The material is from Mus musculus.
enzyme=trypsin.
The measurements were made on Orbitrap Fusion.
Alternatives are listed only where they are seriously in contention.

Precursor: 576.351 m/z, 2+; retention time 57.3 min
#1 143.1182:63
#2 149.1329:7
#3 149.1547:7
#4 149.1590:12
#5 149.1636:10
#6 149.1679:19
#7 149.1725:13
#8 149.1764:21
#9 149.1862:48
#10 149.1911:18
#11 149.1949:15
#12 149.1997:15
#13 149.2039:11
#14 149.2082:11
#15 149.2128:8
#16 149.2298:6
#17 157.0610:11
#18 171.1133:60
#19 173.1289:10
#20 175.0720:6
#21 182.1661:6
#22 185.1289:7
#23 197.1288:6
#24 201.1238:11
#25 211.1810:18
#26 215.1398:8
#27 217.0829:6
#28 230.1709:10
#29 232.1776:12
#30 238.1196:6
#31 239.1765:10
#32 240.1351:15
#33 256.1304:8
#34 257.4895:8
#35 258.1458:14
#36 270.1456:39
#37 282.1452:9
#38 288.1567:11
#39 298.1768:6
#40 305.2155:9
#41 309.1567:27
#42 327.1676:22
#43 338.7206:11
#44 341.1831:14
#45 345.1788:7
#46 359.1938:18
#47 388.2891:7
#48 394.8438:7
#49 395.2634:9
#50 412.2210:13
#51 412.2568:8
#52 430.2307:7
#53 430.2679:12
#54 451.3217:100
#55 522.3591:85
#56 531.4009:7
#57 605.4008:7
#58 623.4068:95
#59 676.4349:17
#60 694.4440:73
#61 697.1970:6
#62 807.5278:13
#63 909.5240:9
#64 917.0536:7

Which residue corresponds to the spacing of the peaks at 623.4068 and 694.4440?
The match is alanine (A): gap 71.0372, residue mass 71.0371.

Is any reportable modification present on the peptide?
Yes, it is modified: a TMTpro tag on K9.

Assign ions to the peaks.
y1	451.3217
y2	522.3591
y3	623.4068
y4	694.4440
y5	807.5278
b2	171.1133
b3	258.1458
b4	345.1788
y3-H2O	605.4008
y4-H2O	676.4349
y4-H2O^2	338.7206
y5-H2O^2	395.2634
b3-H2O	240.1351
b4-H2O	327.1676
a2	143.1182
internal SS-H2O	157.0610
internal SL-CO	173.1289
internal SS	175.0720
internal LA	185.1289
internal SL	201.1238
internal SSL-H2O	270.1456
internal SSL	288.1567
internal SSLA	359.1938
intact tag	305.2155

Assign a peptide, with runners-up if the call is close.
AVSSLATAK[TMTpro] (confidence 0.99)

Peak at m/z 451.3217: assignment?
Peak at m/z 451.3217, assigned y1: the last residue (K), charge 1+.

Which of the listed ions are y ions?
y1, y2, y3, y4 and y5.

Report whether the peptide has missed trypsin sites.
No.